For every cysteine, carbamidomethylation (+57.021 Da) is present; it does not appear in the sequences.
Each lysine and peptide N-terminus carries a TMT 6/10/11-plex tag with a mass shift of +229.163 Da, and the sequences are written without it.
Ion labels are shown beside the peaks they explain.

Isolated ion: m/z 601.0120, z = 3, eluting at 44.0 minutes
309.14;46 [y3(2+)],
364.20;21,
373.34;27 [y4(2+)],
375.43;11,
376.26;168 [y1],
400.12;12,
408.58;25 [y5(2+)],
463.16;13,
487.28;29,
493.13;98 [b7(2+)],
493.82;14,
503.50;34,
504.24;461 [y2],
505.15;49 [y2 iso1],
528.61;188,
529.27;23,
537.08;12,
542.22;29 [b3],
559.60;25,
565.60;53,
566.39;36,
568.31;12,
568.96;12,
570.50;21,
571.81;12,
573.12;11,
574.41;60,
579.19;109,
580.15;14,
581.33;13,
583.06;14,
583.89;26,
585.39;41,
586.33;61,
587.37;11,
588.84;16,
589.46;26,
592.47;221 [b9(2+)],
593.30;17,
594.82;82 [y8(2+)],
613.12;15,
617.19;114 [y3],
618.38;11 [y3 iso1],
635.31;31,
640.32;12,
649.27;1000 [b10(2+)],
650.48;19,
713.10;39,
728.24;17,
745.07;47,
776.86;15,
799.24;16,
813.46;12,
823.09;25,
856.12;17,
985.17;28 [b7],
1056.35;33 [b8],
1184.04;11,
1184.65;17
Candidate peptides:
  NVVADQEAQIQK | high, 99%
Molecular formula: C72[13C]8H135N19[15N]2O25
Calculated monoisotopic mass: 1800.0147 Da
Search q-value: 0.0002
From protein: Golgin subfamily A member 1 (Golga1, Q9CW79)
Protein positions: 375-386
Neutral mass: 1800.014 Da
Residues whose order the peaks leave open: N1-V3, D5-E7

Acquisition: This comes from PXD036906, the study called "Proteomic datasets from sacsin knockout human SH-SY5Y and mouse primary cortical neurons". In terms of species, the sample is from Mus musculus. Digestion enzyme: trypsin. MS/MS fragmentation: CID. Fragment tolerance: 0.5 m/z.